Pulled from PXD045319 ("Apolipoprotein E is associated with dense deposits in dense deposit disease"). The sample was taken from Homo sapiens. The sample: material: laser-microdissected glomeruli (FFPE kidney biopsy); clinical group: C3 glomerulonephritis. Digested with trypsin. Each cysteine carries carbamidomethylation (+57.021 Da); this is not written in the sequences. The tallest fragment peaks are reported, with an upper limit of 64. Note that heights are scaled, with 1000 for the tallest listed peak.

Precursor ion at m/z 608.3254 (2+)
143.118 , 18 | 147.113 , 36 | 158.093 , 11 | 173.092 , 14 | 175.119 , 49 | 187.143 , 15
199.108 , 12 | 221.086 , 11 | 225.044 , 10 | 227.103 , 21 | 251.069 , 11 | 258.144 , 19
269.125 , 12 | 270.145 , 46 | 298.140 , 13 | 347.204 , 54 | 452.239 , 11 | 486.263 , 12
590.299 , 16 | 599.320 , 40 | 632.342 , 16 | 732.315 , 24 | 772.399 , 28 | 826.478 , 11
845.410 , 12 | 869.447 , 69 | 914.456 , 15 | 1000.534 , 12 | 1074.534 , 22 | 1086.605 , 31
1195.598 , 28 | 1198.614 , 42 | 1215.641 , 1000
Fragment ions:
175.12 → y1+
347.20 → y3+
632.34 → y6+
1086.61 → y10+
869.45 → b8+
158.09 → y1-NH3+
173.09 → a2+
599.32 → prec-H2O++
1215.64 → prec+
Candidate: EALNRAVDATR
Confidence: fairly confident
Modifications: none | Chemical formula: C49H86N18O18 | Matched intensity: 74% | Backbone bonds with an ion: 4 of 10 | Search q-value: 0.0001 | From protein: Laminin subunit alpha-5 (LAMA5, O15230) | Residues: 2386-2396 | Taxon: Homo sapiens | Stretches of unproven order: A2-R5, A6-D8, A9-T10